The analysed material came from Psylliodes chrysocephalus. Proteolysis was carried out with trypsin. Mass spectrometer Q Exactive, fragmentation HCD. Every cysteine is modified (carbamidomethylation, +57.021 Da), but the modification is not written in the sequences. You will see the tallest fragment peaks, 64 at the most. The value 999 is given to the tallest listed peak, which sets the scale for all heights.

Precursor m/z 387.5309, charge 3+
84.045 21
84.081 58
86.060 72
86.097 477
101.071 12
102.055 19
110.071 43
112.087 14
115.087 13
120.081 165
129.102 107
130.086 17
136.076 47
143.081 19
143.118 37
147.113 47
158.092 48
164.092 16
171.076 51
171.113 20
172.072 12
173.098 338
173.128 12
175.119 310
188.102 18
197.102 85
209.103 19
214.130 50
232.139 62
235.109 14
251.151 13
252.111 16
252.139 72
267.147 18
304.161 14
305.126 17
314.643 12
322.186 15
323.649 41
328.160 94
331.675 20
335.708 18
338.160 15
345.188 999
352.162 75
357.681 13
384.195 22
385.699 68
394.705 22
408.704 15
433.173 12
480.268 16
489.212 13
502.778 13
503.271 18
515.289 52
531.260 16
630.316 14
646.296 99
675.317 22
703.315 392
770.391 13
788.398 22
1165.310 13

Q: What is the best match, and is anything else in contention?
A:
1. GRP(+15.99)GFDGIP(+15.99)GR (90%)

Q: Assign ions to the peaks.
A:
- 86.10: Imm-L/I
- 112.09: Imm-R-NH3
- 120.08: Imm-F
- 143.08: internal-P(+15.99)G-CO
- 143.12: internal-GI-CO
- 158.09: y1-NH3
- 164.09: b3(2+)
- 171.08: internal-P(+15.99)G
- 171.11: internal-GI
- 173.10: y3(2+)
- 175.12: y1
- 197.10: b2-NH3
- 214.13: b2
- 232.14: y2
- 314.64: b6-H2O(2+)
- 323.65: b6(2+)
- 328.16: y3-NH3
- 345.19: y3
- 352.16: b7(2+)
- 384.20: b4
- 408.70: b8(2+)
- 433.17: internal-P(+15.99)GFD
- 503.27: a5
- 515.29: y5
- 531.26: b5
- 630.32: y6
- 646.30: b6
- 675.32: a7
- 703.32: b7

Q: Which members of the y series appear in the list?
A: y1, y2, y3, y5 and y6.

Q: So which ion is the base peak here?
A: The peak at m/z 345.188 is y3: the last 3 residues (PGR), charge 1+.